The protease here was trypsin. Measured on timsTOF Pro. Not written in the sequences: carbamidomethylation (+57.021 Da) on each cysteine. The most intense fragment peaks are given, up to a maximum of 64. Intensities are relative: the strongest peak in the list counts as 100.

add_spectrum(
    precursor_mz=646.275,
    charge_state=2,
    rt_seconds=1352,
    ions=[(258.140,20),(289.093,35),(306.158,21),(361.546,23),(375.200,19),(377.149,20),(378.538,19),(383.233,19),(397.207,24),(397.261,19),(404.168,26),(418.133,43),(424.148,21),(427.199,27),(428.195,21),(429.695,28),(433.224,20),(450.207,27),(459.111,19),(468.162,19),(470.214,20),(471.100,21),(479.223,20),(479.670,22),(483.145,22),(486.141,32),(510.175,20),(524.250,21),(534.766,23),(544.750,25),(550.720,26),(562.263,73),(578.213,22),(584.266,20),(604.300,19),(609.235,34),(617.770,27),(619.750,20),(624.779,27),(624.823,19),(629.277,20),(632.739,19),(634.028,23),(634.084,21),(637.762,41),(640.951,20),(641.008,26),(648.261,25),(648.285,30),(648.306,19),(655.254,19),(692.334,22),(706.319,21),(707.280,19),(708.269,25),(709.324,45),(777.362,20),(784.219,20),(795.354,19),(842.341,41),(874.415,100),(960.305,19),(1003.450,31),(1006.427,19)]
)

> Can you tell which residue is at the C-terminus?
F, phenylalanine.

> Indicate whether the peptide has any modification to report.
Negative.

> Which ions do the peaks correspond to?
450.207 = y3 +HFF, 706.319 = y5 +QQ, 777.362 = y6 +A, 874.415 = y7 +P, 1003.450 = y8 +E, 289.093 = b2 +CQ, 418.133 = b3 +E, 842.341 = b7, 637.762 = p-17^2+, 562.263 = internal PAQQH

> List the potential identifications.
CQEPAQQHFF
Probability: 99%

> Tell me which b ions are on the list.
b2, b3 and b7.

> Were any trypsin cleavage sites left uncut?
Missed sites: 0.